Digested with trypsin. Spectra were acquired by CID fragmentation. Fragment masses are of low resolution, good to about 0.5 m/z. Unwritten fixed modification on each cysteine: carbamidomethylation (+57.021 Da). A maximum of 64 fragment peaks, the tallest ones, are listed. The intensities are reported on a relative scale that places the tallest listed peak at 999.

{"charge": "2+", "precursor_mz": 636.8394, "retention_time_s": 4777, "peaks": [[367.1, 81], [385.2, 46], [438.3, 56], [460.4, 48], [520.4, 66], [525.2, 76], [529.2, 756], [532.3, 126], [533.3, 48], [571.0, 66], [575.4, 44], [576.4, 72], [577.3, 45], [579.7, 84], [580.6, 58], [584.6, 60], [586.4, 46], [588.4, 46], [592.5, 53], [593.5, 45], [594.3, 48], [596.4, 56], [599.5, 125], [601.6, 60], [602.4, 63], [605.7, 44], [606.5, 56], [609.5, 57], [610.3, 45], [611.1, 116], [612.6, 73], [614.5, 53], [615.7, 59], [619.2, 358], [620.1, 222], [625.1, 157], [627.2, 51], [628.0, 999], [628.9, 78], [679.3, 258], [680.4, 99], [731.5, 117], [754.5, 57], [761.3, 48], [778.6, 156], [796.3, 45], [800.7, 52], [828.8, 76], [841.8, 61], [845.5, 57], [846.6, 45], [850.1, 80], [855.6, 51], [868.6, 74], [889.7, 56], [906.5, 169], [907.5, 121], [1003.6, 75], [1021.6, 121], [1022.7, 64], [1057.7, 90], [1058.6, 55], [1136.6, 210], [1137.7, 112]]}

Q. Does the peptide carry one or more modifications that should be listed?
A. Yes. What should be reported: a heavy SILAC label on K1 and a heavy SILAC label on R10.

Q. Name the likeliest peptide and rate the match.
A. K[+8.0142]DDQVFFLSR[+10.0083] - 99%

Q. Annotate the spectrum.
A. 628.0 -> precursor-H2O^2+, 679.3 -> y5, 1136.6 -> y9, 906.5 -> y7, 778.6 -> y6, 532.3 -> y4, 907.5 -> y7 M+1, 1021.6 -> y8, 1137.7 -> y9 M+1, 680.4 -> y5 M+1, 367.1 -> b3, 1003.6 -> y8-H2O, 576.4 -> b5-H2O, 1022.7 -> y8 M+1, 594.3 -> b5, 533.3 -> y4 M+1, 385.2 -> y3

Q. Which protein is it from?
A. Ribonuclease BN (NWMN_1821, A0A0H3K978), residues 51 to 60.

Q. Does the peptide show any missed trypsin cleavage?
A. Missed sites: 0.